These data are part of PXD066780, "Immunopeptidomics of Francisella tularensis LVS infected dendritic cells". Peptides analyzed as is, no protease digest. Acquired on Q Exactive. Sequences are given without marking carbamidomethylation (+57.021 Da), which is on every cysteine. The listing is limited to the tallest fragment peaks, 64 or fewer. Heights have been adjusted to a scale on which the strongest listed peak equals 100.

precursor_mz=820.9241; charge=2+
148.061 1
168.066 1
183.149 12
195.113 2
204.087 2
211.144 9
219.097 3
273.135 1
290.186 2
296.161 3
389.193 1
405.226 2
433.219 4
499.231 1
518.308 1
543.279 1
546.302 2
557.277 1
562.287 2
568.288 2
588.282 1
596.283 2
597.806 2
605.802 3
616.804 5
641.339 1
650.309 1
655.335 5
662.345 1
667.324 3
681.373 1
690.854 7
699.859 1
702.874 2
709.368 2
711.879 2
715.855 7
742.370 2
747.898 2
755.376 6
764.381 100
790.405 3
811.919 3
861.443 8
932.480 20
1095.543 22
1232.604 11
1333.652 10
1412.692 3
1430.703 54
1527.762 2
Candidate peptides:
  IPPTHYAASRAASVAE - 0.99
Elemental formula: C72H113N21O23
Intensity explained: 89%
Backbone bonds with an ion: 11 of 15
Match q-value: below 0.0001
Organism: Mus musculus
Labelled peaks: y1 at 148.061, a2 at 183.149, internal PP at 195.113, b2 at 211.144, y2 at 219.097, b3-H2O at 290.186, internal PPT at 296.161, internal PPTH at 433.219, internal PTHY at 499.231, a5 at 518.308, b5 at 546.302, internal PPTHY at 596.283, y12²⁺ at 616.804, b13²⁺ at 662.345, y13²⁺ at 667.324, a6 at 681.373, b14-H2O²⁺ at 702.874, b6 at 709.368, b14²⁺ at 711.879, y14²⁺ at 715.855, y15-H2O²⁺ at 755.376, y15²⁺ at 764.381, y8 at 790.405, parent-H2O²⁺ at 811.919, y9 at 861.443, y10 at 932.480, y11 at 1095.543, y12 at 1232.604, y13 at 1333.652, y14-H2O at 1412.692, y14 at 1430.703, y15 at 1527.762